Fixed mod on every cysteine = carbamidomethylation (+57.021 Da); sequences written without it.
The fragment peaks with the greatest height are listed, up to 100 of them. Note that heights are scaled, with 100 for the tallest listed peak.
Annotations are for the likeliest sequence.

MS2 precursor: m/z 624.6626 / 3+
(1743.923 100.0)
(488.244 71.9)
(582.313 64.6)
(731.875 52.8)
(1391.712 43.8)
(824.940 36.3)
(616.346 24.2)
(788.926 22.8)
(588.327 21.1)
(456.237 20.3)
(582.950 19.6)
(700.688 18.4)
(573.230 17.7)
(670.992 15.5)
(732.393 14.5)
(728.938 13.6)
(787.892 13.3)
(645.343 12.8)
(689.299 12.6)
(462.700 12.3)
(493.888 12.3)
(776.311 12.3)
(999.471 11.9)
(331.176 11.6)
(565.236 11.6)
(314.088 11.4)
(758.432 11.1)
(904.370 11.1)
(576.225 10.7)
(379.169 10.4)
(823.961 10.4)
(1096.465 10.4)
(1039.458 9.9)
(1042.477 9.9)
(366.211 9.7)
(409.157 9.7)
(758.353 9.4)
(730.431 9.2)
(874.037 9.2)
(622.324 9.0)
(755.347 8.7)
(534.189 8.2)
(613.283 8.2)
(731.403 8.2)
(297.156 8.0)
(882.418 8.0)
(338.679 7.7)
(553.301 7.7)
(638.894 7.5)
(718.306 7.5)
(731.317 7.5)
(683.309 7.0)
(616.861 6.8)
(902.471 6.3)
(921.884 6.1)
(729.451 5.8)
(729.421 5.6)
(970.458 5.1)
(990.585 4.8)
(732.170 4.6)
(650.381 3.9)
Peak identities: {"y4+": 488.244, "y5+": 616.346, "y6+": 729.421, "y12+": 1391.712, "y13++": 731.875, "y16+": 1743.923, "b4+": 297.156, "b15-H2O++": 732.393}
Sequence: AGPAIACGNAFILKPSER, fairly high, 90%
Error: -3.4 ppm
Intensity explained: 33%
Backbone bonds with an ion: 7 of 17
Protein: methylmalonate-semialdehyde dehydrogenase (CoA acylating) (mmsA, Q57B58)
Location: 160-177
Residues the ladder does not order: A1-G2, P3-A4, C7-I12, P15-R18

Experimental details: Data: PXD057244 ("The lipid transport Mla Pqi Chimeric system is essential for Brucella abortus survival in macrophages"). Organism of origin: Brucella abortus. Sample conditions: material: cell lysate; extract: Strep-tag affinity pull-down of MpcA (MagStrep XT beads). Protease for the digest: trypsin. Instrument: timsTOF Pro.